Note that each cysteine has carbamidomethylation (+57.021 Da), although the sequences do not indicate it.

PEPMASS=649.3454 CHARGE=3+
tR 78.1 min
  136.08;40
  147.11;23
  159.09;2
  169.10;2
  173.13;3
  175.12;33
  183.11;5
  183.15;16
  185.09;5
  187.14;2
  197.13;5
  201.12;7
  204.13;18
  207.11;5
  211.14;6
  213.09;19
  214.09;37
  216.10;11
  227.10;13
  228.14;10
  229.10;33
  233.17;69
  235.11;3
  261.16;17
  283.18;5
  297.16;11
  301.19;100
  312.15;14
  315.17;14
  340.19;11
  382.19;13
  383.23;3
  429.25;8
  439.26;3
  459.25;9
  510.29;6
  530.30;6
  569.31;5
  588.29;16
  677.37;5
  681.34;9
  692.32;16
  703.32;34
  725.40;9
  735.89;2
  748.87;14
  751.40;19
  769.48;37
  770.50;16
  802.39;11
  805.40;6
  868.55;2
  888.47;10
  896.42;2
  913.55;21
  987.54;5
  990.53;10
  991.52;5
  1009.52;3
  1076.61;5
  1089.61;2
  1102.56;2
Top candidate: FLSQPFHVAEIFTGAPGK (confidence 99%)
Error: +2.4 ppm
Intensity explained: 34%
Ion assignments: 147.11 = y1, 204.13 = y2, 233.17 = a2, 261.16 = b2, 283.18 = y3-H2O, 301.19 = y3, 382.19 = internal-PFH, 429.25 = y5, 530.30 = y6, 677.37 = y7, 681.34 = internal-PFHVAE, 735.89 = y14^2+, 990.53 = y10, 1009.52 = b9-H2O, 1089.61 = y11
Apparently also in the isolation window: VPDVYGVFQFK (2+), giving 197.13 = b2, 725.40 = y6, 888.47 = y7, 987.54 = y8, 1102.56 = y9

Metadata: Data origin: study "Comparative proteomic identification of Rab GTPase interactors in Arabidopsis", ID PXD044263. Sample source (organism): Arabidopsis thaliana. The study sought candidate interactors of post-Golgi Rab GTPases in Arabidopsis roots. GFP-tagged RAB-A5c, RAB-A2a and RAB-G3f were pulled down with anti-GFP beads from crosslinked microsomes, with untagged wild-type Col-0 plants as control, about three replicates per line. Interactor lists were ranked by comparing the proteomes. Liquid-grown seedling roots treated with NAA; DTSSP crosslinking, microsome solubilisation in CHAPS, anti-GFP magnetic bead co-IP; short SDS-PAGE, in-gel trypsin digestion; C18 nanoLC 60 min gradient, Q Exactive HF, top-12 HCD. The sample: strain: Col-0; material: roots; treatment: naphthyl acetic acid; dose: 5 µM; time: 3 days after treatment (17 days growth); medium: 0.3x Murashige and Skoog, 1% sucrose, liquid; extract: anti-GFP co-immunoprecipitation of crosslinked microsomes. enzyme=trypsin.